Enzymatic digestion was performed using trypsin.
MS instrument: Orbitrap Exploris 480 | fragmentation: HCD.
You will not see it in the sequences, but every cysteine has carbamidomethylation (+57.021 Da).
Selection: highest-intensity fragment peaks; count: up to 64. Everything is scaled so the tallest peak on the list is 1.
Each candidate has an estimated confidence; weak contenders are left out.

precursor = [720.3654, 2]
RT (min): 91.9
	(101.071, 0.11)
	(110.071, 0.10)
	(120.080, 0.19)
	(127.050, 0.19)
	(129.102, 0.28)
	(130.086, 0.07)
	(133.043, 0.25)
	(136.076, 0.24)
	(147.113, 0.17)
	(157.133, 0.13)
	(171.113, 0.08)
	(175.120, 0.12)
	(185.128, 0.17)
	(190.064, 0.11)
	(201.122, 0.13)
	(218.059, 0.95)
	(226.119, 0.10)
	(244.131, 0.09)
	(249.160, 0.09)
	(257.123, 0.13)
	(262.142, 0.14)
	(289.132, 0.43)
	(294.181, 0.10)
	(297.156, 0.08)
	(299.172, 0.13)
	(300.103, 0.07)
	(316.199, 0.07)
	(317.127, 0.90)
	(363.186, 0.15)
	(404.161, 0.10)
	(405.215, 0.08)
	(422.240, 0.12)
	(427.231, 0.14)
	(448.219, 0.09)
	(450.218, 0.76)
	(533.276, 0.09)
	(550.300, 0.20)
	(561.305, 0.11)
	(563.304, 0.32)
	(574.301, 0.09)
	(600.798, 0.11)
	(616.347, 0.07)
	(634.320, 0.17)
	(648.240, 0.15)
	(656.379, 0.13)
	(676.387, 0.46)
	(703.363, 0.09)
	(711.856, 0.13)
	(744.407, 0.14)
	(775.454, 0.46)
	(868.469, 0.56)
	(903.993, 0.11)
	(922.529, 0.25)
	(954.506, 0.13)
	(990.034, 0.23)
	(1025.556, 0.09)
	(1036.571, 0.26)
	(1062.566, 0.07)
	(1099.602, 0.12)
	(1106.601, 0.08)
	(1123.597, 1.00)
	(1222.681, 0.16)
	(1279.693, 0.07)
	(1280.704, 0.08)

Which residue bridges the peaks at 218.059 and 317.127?
The gap equals 99.068 and corresponds to valine (V), which has a residue mass of 99.068.

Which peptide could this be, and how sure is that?
CGVSNFVLISTDK (confidence 99%)

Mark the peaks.
imm. F = 120.080, y1-H2O = 129.102, y1-NH3 = 130.086, a1 = 133.043, y1 = 147.113, a2 = 190.064, IS internal = 201.122, b2 = 218.059, y2-H2O = 244.131, y2 = 262.142, a3 = 289.132, b3 = 317.127, y3 = 363.186, b4 = 404.161, VSNF internal = 448.219, y4 = 450.218, y5 = 563.304, b6-NH3 = 648.240, y6 = 676.387, precursor-NH3^2 = 711.856, y7 = 775.454, y8 = 922.529, y9 = 1036.571, y10 = 1123.597, y11 = 1222.681, y12 = 1279.693, y12 M+1 = 1280.704

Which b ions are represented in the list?
b2, b3 and b4.

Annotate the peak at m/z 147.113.
You are looking at y1 at m/z 147.113, which corresponds to the last residue (K), charge 1+.

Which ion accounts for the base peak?
The peak at m/z 1123.597 belongs to y10, i.e. the last 10 residues (SNFVLISTDK), charge 1+.